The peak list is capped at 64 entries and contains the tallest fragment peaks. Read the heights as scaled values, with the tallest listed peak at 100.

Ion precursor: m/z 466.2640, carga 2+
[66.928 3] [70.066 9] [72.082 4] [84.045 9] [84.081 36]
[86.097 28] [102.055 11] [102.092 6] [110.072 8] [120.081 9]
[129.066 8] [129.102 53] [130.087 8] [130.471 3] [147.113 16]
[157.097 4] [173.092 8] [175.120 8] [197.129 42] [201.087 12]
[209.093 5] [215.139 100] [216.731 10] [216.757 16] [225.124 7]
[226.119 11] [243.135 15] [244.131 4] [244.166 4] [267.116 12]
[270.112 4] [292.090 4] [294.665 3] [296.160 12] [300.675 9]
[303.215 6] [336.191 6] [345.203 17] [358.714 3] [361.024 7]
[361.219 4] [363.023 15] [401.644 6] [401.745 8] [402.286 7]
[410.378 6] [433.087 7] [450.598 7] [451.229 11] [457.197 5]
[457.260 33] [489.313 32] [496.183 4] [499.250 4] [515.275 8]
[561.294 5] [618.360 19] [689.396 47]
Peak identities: 147.113: y1 +K, 303.215: y2 +R, 402.286: y3 +V, 489.313: y4 +S, 618.360: y5 +E, 689.396: y6 +A, 345.203: y6^2, 401.745: y7^2 +I, 243.135: b2 +EI, 129.102: y1-18, 130.087: y1-17, 300.675: y5-18^2, 336.191: y6-18^2, 225.124: b2-18, 296.160: b3-18, 102.055: a1, 215.139: a2, 457.260: precursor-18^2, 173.092: int AE-28, 201.087: int AE, 72.082: imm(V), 84.045: imm(E-18), 84.081: imm(K-17), 86.097: imm(L/I)
First choice: EIAESVRK
ID confidence: probable
Other possibilities: ELAESVRK (outside chance)
These differ only by I and L, which have the same mass.
Modified residues: none
Elemental formula: C39H70N12O14
Precursor mass error: +0.0 ppm
Share of listed intensity explained: 66%
Bond coverage: 7 of 7
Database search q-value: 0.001

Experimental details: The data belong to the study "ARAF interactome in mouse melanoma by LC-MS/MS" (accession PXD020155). Sample from Mus musculus. Sample conditions: strain: NRAS-mutated mouse melanoma cells; material: cultured melanoma cells; medium: HAM F-12 with 10% fetal bovine serum; extract: anti-ARAF immunoprecipitation, on-bead tryptic digest. Cleavage enzyme: trypsin. Fragmentation: HCD; instrument: Q Exactive HF-X.